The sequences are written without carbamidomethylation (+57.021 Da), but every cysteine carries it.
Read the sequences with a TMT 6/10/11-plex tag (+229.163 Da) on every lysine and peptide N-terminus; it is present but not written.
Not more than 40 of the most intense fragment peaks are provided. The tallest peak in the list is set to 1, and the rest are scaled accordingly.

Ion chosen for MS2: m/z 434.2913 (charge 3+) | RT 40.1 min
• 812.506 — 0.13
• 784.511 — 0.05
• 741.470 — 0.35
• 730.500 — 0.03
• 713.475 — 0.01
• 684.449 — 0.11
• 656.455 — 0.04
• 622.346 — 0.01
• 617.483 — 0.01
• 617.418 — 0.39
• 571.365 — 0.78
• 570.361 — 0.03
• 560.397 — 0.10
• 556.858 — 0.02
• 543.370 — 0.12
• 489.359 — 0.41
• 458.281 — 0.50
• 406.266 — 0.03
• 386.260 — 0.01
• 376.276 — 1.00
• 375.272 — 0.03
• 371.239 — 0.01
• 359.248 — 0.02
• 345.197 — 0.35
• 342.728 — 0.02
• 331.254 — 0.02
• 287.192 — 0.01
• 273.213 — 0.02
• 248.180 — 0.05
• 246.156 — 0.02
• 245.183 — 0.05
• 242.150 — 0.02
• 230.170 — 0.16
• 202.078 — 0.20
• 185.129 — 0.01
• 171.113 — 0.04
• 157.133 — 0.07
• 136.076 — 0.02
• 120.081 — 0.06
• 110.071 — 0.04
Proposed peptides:
#1 N(deam)LLLGAIK - high, 99%
Mods: deamidation on N1
Chemical formula: C55[13C]8H111N11[15N]2O15
Mass error: -0.8 ppm
Bond coverage: 7 of 7
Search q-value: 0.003
Observed mass: 1299.852 Da
Residues whose order the peaks leave open: none
Assignments: [(157.133, "internal AI-CO"), (171.113, "internal LG"), (185.129, "internal AI"), (230.170, "whole tag"), (242.150, "internal LGA"), (245.183, "y_2 2+"), (345.197, "b_1"), (359.248, "y_1-NH3"), (376.276, "y_1"), (458.281, "b_2"), (489.359, "y_2"), (543.370, "a_3"), (560.397, "y_3"), (571.365, "b_3"), (617.418, "y_4"), (656.455, "a_4"), (684.449, "b_4"), (713.475, "y_5-NH3"), (730.500, "y_5"), (741.470, "b_5"), (784.511, "a_6"), (812.506, "b_6")]

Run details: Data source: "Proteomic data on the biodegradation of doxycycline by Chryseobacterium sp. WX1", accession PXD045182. Sample species: Chryseobacterium sp. P567. Sample details: strain: WX1; material: cells; time: 24 h; medium: doxycycline degradation medium. Digestion was done with trypsin. The measurements used Orbitrap Exploris 480 as the mass spectrometer and HCD for fragmentation.